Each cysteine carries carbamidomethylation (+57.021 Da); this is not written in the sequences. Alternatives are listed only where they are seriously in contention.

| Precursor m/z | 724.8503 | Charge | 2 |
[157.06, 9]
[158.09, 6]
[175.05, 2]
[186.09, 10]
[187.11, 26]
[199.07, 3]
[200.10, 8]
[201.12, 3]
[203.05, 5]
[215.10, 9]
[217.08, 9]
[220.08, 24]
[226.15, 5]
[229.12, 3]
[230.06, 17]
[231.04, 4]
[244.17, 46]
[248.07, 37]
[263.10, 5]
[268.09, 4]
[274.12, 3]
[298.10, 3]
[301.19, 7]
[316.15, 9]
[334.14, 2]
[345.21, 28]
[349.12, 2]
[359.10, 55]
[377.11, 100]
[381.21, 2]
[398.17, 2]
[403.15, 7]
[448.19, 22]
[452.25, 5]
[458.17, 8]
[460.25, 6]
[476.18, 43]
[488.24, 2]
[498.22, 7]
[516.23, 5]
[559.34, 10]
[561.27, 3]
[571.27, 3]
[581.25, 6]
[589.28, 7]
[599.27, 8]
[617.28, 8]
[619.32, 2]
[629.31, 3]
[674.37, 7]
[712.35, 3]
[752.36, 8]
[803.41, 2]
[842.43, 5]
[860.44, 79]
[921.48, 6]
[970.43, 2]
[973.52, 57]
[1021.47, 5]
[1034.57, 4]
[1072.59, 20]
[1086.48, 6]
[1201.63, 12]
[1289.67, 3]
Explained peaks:
y2 +PK 244.17
y3 +T 345.21
y5 +TI 559.34
y6 +D 674.37
y7 +E 803.41
y8 +G 860.44
y9 +I 973.52
y10 +V 1072.59
y11 +E 1201.63
b2 +CS 248.07
b3 +E 377.11
b4 +V 476.18
y2-H2O 226.15
y8-H2O 842.43
b2-H2O 230.06
b3-H2O 359.10
b4-H2O 458.17
b10-H2O 1086.48
a2 220.08
a3 349.12
a4 448.19
internal-SE-H2O 199.07
internal-EV-CO 201.12
internal-SE 217.08
internal-EV 229.12
internal-SEV 316.15
internal-GEDT 403.15
Assignment: CSEVIGEDTITPK (very strong)
Modified residues: only the fixed ones; Theoretical neutral mass: 1447.6865 Da; Precursor error: -0.3 ppm; Matched intensity: 75%

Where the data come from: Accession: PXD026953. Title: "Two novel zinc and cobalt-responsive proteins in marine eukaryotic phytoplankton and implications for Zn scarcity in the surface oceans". Sample details: organism: Thalassiosira pseudonana; strain: CCMP1335; material: whole cells; treatment: cobalt added (no zinc); time: log phase; medium: EDTA-buffered trace metal seawater medium. The protease here was trypsin. Acquired on Q Exactive.